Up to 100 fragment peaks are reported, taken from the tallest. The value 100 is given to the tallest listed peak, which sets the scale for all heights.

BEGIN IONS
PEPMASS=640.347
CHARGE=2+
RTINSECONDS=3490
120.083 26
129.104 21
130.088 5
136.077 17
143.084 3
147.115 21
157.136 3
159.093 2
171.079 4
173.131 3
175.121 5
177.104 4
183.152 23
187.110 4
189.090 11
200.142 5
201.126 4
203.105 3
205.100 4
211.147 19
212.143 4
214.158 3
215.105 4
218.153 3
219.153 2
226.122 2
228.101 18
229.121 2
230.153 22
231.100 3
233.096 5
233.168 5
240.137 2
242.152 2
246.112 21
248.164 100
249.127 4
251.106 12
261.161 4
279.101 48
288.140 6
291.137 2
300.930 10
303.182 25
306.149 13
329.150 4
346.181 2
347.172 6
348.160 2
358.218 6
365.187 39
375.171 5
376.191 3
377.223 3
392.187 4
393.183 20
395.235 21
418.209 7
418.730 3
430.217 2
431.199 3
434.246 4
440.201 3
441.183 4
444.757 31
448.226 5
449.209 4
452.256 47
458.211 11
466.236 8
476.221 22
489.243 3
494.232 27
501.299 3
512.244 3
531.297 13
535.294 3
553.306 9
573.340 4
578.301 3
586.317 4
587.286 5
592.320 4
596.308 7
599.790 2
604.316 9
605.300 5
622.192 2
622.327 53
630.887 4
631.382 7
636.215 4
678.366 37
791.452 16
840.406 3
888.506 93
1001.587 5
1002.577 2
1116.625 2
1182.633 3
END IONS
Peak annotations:
120.083	F immonium
136.077	Y immonium
175.121	y1
251.106	a2
279.101	b2
303.182	y3
358.218	int PLF
376.191	int FID
392.187	b3
418.209	y4
444.757	y8++
489.243	b4
501.299	y9++
531.297	y5
678.366	y6
791.452	y7
888.506	y8
1001.587	y9
1116.625	y10
Candidate peptides:
#1 YDIPLFIDGAR 99%
Modifications: none | Monoisotopic mass: 1278.6608 Da | Share of listed intensity explained: 32% | Precursor neutral mass: 1278.679 Da | Order taken from the database: G9-A10

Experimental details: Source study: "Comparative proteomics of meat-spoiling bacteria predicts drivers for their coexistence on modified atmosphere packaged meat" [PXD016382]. Conditions of this sample: material: bacterial cells; medium: meat simulation medium; time: exponential growth phase. The protein sample was treated with trypsin for digestion. Fragmentation: HCD; instrument: Q Exactive HF-X.